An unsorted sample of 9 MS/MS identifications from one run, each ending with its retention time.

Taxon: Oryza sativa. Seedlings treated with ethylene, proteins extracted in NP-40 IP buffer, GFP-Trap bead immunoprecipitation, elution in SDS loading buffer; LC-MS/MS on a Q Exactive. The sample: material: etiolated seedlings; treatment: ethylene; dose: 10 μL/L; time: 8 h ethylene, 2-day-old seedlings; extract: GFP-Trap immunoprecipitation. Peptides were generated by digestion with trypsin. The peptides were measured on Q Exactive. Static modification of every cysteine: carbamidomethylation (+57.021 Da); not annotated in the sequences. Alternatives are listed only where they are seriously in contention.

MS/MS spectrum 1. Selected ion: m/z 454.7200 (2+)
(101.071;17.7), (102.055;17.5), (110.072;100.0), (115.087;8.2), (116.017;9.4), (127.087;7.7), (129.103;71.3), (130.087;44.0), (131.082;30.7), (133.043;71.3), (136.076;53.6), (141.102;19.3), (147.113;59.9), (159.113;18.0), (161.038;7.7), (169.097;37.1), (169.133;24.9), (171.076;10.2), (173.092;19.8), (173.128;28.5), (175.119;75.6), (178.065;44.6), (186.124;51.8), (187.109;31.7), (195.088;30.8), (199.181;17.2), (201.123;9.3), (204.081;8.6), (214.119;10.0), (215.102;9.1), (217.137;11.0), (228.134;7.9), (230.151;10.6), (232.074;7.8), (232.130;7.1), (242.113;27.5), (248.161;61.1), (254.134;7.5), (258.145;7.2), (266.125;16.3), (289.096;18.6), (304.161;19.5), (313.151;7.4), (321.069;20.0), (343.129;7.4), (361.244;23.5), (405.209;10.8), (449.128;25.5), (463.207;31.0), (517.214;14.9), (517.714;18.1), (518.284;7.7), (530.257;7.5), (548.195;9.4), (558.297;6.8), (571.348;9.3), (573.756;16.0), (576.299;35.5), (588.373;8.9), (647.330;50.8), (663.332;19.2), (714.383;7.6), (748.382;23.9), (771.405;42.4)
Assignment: CCQVITK
Certainty: secure, 98%
Peak annotations: 129.103 y1-H2O; 133.043 a1; 248.161 y2; 147.113 y1; 130.087 y1-NH3; 449.128 b3; 361.244 y3; 321.069 b2; 101.071 imm. Q; 230.151 y2-H2O; 548.195 b4; 571.348 y5-NH3; 588.373 y5
Eluted at 13.8 min

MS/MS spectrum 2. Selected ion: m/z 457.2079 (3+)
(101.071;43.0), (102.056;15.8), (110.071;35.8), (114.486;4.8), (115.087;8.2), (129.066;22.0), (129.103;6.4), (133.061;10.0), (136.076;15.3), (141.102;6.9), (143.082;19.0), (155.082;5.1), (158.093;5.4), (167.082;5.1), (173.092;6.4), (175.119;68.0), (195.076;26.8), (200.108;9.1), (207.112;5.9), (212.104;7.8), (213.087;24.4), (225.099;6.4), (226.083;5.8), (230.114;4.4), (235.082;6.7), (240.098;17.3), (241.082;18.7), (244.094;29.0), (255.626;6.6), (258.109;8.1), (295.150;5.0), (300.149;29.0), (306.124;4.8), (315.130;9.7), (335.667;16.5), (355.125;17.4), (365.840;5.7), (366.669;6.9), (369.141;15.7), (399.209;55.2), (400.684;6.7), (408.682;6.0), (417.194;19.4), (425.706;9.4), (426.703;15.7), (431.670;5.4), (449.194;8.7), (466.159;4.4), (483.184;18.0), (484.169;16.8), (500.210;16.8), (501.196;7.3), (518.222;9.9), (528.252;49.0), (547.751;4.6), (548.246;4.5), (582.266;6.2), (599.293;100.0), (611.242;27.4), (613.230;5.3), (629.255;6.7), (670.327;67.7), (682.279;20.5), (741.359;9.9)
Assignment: QEQDQAAAESHR
Certainty: secure, 99%
Peak annotations: 599.293 y5; 175.119 y1; 670.327 y6; 399.209 y3; 528.252 y4; 101.071 a1; 110.071 imm. H; 300.149 y5^2+; 244.094 int(QD); 611.242 b5-H2O; 682.279 b6-H2O; 143.082 int(AA); 241.082 b2-NH3; 483.184 b4-H2O; 240.098 b2-H2O; 484.169 b4-NH3; 335.667 y6^2+; 102.056 imm. E; 369.141 b3-NH3; 426.703 y8-NH3^2+; 741.359 y7; 315.130 int(DQA); 200.108 y3^2+; 115.087 int(AA-CO); 258.109 b2; 501.196 b4; 629.255 b5; 255.626 y4-H2O^2+; 225.099 int(SH); 582.266 y5-NH3; 158.093 y1-NH3; 295.150 y2-NH3; 547.751 y10-H2O^2+; 548.246 y10-NH3^2+; 230.114 a2
Eluted at 9.4 min

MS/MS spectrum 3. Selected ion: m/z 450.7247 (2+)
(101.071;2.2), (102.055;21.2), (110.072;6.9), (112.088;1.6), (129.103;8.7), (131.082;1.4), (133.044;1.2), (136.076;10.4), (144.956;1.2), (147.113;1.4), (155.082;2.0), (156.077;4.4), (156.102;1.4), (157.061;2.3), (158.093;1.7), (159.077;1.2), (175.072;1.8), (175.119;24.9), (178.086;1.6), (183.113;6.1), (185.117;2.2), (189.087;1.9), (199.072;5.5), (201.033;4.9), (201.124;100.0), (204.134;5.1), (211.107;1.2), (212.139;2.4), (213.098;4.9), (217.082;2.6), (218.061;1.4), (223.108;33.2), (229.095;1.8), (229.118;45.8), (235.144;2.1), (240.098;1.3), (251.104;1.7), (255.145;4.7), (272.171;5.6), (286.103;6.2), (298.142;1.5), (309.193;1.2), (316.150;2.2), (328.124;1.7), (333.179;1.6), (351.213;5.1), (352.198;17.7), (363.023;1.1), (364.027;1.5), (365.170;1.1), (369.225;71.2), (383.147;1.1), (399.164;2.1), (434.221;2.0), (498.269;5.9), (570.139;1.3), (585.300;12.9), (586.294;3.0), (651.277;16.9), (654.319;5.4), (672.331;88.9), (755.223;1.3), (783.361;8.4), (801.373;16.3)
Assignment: VESSEPPR
Certainty: secure, 99%
Peak annotations: 201.124 a2; 672.331 y6; 369.225 y3; 229.118 b2; 175.119 y1; 102.055 imm. E; 352.198 y3-NH3; 801.373 y7; 585.300 y5; 783.361 y7-H2O; 498.269 y4; 272.171 y2; 199.072 int(ES-H2O); 654.319 y6-H2O; 351.213 y3-H2O; 255.145 y2-NH3; 217.082 int(ES); 157.061 int(SS-H2O); 316.150 b3; 189.087 int(ES-CO); 175.072 int(SS); 158.093 y1-NH3; 112.088 imm. R-NH3; 298.142 b3-H2O; 211.107 b2-H2O
Eluted at 10.1 min

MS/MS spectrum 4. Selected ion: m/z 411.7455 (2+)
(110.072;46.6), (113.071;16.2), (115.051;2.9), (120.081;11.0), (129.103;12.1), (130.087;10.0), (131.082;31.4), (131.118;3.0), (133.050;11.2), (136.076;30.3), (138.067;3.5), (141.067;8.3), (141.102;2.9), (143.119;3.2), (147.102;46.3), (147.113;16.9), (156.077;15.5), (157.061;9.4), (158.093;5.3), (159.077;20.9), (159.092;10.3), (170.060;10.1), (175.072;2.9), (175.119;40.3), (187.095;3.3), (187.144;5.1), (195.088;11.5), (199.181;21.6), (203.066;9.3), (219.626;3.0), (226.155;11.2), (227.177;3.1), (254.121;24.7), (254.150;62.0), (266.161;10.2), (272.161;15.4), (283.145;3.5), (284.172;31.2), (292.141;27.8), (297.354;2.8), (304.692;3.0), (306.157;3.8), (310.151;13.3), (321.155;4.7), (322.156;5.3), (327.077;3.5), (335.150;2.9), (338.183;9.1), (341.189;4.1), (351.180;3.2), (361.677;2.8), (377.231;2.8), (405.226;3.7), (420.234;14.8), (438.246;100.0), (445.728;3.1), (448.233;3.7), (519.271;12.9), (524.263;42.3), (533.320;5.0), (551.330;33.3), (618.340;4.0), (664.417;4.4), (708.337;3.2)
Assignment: GTILPGHK
Certainty: secure, 99%
Peak annotations: 438.246 y4; 254.150 b3-H2O; 110.072 imm. H; 551.330 y5; 131.082 a2; 284.172 y2; 292.141 int(PGH); 199.181 int(IL-CO); 159.077 b2; 147.113 y1; 272.161 b3; 420.234 y4-H2O; 129.103 y1-H2O; 195.088 int(GH); 266.161 y2-H2O; 130.087 y1-NH3; 141.067 b2-H2O; 664.417 y6; 341.189 y3; 405.226 int(LPGH); 227.177 int(IL); 219.626 y4^2+
Eluted at 17.0 min

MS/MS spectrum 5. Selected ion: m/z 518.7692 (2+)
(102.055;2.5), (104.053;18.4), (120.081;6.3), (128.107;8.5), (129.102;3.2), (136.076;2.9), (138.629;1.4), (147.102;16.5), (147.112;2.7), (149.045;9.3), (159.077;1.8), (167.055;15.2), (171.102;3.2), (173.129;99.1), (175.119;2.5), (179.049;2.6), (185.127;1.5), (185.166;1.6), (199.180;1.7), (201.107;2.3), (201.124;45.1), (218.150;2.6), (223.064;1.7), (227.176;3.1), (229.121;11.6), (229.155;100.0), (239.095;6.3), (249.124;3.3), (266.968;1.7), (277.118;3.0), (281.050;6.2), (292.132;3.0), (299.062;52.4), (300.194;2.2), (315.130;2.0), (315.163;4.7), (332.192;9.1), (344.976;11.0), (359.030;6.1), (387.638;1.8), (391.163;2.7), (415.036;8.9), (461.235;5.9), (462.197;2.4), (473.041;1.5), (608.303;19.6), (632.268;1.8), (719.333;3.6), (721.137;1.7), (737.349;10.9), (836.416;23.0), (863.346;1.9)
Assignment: SIVEFENAK
Certainty: secure, 99%
Peak annotations: 173.129 a2; 201.124 b2; 836.416 y7; 608.303 y5; 737.349 y6; 332.192 y3; 120.081 imm. F; 461.235 y4; 315.163 y3-NH3; 719.333 y6-H2O; 249.124 int(EF-CO); 129.102 y1-H2O; 277.118 int(EF); 391.163 int(FEN); 147.112 y1; 218.150 y2; 102.055 imm. E; 462.197 int(FENA); 300.194 b3; 315.130 int(ENA)
Eluted at 31.6 min

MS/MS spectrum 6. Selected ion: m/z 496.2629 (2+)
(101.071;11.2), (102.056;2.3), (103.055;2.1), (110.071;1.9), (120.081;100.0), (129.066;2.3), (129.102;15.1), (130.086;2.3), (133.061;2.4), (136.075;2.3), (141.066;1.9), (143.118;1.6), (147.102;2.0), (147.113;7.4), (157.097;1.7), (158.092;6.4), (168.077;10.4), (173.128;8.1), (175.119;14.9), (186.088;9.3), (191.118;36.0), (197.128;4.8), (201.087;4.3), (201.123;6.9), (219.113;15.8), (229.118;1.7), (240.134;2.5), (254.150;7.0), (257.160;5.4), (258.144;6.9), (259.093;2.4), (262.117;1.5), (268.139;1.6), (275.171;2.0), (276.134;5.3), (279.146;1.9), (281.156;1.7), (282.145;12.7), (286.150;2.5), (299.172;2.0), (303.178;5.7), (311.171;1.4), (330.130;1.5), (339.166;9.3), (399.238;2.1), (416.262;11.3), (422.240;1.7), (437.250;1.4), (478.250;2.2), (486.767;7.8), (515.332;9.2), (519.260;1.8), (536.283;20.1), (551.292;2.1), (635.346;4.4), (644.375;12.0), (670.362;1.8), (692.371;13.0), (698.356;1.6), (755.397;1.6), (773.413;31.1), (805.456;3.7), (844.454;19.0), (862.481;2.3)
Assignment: FAEEVLQR
Certainty: secure, 99%
Peak annotations: 120.081 imm. F; 191.118 a2; 773.413 y6; 844.454 y7; 219.113 b2; 175.119 y1; 644.375 y5; 416.262 y3; 101.071 imm. Q; 515.332 y4; 201.123 int(EV-CO); 158.092 y1-NH3; 303.178 y2; 201.087 int(AE); 286.150 y2-NH3; 259.093 int(EE); 102.056 imm. E; 399.238 y3-NH3; 229.118 int(EV); 330.130 int(AEE)
Eluted at 29.1 min

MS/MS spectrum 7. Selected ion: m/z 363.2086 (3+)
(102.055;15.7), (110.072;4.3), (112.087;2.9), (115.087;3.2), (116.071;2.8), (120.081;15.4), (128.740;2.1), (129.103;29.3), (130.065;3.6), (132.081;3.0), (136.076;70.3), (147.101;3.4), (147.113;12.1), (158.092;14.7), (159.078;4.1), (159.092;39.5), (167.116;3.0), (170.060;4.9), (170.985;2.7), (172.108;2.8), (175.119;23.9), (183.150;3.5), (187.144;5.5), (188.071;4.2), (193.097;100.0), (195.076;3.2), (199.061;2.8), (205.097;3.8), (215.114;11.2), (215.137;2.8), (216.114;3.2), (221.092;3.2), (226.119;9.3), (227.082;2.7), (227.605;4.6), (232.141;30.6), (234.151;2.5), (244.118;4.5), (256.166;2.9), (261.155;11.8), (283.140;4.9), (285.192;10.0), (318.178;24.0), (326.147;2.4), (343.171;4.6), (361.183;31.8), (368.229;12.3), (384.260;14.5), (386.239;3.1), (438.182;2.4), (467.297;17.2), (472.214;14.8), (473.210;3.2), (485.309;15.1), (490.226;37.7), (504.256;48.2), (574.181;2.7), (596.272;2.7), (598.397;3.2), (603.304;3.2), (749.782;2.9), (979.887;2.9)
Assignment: KGVVTLEEGR
Certainty: secure, 99%
Peak annotations: 490.226 y4; 361.183 y3; 232.141 y2; 175.119 y1; 467.297 b5-H2O; 102.055 imm. E; 485.309 b5; 472.214 y4-H2O; 158.092 y1-NH3; 384.260 b4; 215.114 y2-NH3; 285.192 b3; 343.171 y3-H2O; 598.397 b6; 256.166 int(GVV); 112.087 imm. R-NH3; 234.151 b5-H2O^2+
Eluted at 21.6 min

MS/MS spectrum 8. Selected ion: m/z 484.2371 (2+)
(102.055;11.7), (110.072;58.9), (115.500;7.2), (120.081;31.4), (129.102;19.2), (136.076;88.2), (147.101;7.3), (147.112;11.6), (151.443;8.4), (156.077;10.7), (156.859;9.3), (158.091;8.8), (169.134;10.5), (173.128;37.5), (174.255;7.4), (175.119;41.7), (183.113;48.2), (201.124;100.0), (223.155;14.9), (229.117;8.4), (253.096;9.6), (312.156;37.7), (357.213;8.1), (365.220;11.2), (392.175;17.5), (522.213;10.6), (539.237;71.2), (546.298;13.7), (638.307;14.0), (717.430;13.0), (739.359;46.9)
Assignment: EVTVFGCR
Certainty: secure, 98%
Peak annotations: 201.124 a2; 539.237 y4; 739.359 y6; 175.119 y1; 312.156 b3-H2O; 120.081 imm. F; 392.175 y3; 638.307 y5; 102.055 a1; 522.213 y4-NH3; 158.091 y1-NH3; 229.117 b2
Eluted at 30.4 min

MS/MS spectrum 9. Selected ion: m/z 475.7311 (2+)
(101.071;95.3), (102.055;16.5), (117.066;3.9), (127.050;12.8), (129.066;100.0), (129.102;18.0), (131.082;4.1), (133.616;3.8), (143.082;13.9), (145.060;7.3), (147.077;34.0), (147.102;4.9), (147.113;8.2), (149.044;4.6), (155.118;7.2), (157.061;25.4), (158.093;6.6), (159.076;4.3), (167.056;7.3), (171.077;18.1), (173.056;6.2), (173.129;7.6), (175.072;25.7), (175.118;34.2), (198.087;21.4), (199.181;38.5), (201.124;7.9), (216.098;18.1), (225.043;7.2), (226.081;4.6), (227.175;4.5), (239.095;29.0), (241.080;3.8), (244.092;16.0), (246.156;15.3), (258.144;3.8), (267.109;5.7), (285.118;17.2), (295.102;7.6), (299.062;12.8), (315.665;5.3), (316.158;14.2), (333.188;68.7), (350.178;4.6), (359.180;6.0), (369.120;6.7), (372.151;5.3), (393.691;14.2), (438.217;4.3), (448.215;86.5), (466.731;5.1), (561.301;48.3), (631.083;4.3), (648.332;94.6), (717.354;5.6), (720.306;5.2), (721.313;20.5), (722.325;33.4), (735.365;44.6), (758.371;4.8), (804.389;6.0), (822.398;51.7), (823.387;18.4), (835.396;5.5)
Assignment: GASSSLDSAR
Certainty: secure, 99%
Peak annotations: 129.066 b2; 101.071 a2; 648.332 y6; 448.215 y4; 333.188 y3; 822.398 y8; 561.301 y5; 735.365 y7; 175.118 y1; 147.077 int(SS-CO); 175.072 int(SS); 157.061 int(SS-H2O); 198.087 b3-H2O; 216.098 b3; 285.118 b4-H2O; 246.156 y2; 316.158 y3-NH3; 201.124 int(SL); 173.129 int(SL-CO); 158.093 y1-NH3; 359.180 y7-H2O^2+; 804.389 y8-H2O; 717.354 y7-H2O; 315.665 y6-H2O^2+; 372.151 b5-H2O; 466.731 precursor-H2O^2+; 159.076 int(AS); 438.217 y9-H2O^2+; 131.082 int(AS-CO)
Eluted at 13.3 min